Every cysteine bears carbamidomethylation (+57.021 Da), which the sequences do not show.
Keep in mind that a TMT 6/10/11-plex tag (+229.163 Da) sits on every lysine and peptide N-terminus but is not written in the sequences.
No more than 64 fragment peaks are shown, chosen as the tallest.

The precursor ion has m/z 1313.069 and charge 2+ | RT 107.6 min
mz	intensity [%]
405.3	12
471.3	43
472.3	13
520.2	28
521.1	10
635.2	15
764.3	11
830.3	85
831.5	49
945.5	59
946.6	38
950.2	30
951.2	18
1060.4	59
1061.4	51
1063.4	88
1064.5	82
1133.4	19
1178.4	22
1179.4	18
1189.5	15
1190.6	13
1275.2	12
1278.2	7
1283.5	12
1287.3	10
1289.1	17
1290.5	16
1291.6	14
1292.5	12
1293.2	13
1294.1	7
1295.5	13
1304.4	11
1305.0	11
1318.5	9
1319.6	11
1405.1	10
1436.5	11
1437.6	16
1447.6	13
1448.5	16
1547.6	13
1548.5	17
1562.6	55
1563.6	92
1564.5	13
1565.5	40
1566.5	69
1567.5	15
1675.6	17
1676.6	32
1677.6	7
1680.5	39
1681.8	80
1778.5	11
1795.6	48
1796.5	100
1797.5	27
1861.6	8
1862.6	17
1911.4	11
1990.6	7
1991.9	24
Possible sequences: {"IQPFDDDEEEDIWEDDETR": "almost certain"}
Mods: only the fixed ones; Chemical formula: C109[13C]4H162N25[15N]O46; Calculated mass: 2624.1241 Da; Explained intensity: 56%; Backbone bonds with an ion: 13 of 18; Source protein: Serine/threonine-protein phosphatase 6 regulatory subunit 2 (Ppp6r2, Q8R3Q2); Protein positions: 602-620; Protein's organism: Mus musculus
Ion assignments: 405.3 [y3+] | 520.2 [y4+] | 635.2 [y5+] | 764.3 [y6+] | 950.2 [y7+] | 1063.4 [y8+] | 1178.4 [y9+] | 1436.5 [y11+] | 1565.5 [y12+] | 1680.5 [y13+] | 1795.6 [y14+] | 471.3 [b2+] | 830.3 [b5+] | 945.5 [b6+] | 1060.4 [b7+] | 1189.5 [b8+] | 1318.5 [b9+] | 1447.6 [b10+] | 1562.6 [b11+] | 1675.6 [b12+] | 1861.6 [b13+] | 1990.6 [b14+] | 1547.6 [y12-H2O+] | 1548.5 [y12-NH3+] | 1778.5 [y14-NH3+] | 1290.5 [a9+ or y10-NH3+] | 1305.0 [parent-NH3++] | 472.3 [b2+ isotope] | 521.1 [y4+ isotope] | 831.5 [b5+ isotope] | 946.6 [b6+ isotope] | 951.2 [y7+ isotope] | 1061.4 [b7+ isotope] | 1179.4 [y9+ isotope] | 1190.6 [b8+ isotope]

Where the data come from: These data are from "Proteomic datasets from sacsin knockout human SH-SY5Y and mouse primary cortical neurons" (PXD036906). Organism of origin: Mus musculus. The peptides result from digestion with trypsin. Peptides were fragmented with CID. Fragment masses are of low resolution, good to about 0.5 m/z.